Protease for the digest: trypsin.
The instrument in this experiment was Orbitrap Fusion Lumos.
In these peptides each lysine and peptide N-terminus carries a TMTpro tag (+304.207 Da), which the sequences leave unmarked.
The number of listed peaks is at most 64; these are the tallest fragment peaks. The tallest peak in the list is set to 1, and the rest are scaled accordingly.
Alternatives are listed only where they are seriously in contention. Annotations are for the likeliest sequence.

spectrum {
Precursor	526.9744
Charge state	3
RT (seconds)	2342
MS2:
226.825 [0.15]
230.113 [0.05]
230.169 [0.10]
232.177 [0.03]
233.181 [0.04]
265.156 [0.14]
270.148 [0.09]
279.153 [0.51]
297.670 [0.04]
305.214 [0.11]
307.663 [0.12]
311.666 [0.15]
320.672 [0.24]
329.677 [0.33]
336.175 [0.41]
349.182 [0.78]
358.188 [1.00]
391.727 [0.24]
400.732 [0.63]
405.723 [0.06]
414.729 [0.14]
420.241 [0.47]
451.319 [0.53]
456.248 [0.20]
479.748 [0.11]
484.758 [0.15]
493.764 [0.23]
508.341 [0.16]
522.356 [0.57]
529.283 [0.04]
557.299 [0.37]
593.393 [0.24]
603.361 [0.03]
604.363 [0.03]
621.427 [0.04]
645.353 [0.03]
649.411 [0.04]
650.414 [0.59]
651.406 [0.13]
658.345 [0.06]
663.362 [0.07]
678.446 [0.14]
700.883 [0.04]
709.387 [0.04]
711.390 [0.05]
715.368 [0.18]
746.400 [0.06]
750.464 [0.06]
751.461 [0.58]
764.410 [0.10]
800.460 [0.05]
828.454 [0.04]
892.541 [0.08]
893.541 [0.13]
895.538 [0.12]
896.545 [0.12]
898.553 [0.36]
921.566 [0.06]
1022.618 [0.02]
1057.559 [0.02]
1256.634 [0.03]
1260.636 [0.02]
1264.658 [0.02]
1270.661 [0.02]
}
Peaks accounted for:
451.319 → y_1
522.356 → y_2
593.393 → y_3
650.414 → y_4
751.461 → y_5
921.566 → y_7
1022.618 → y_8
420.241 → b_1
557.299 → b_2
279.153 → b_2²⁺
658.345 → b_3
329.677 → b_3²⁺
715.368 → b_4
358.188 → b_4²⁺
828.454 → b_5
414.729 → b_5²⁺
493.764 → b_7²⁺
1057.559 → b_8
529.283 → b_8²⁺
270.148 → b_2-H2O²⁺
320.672 → b_3-H2O²⁺
349.182 → b_4-H2O²⁺
405.723 → b_5-H2O²⁺
456.248 → b_6-H2O²⁺
484.758 → b_7-H2O²⁺
800.460 → a_5
230.113 → int TGA
305.214 → whole tag
Candidate peptides: {"N(+0.98)HTGITGAAK": 0.99}
Modifications: deamidation on N1 | Chemical formula: C56[13C]14H117N15[15N]4O21 | Precursor mass error: -0.6 ppm | Backbone bonds with an ion: 9 of 9 | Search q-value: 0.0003 | Protein: Uncharacterized protein (Bd1956, Q6MLQ1) | Organism: Bdellovibrio bacteriovorus | Observed mass: 1577.901 Da | Order taken from the database: none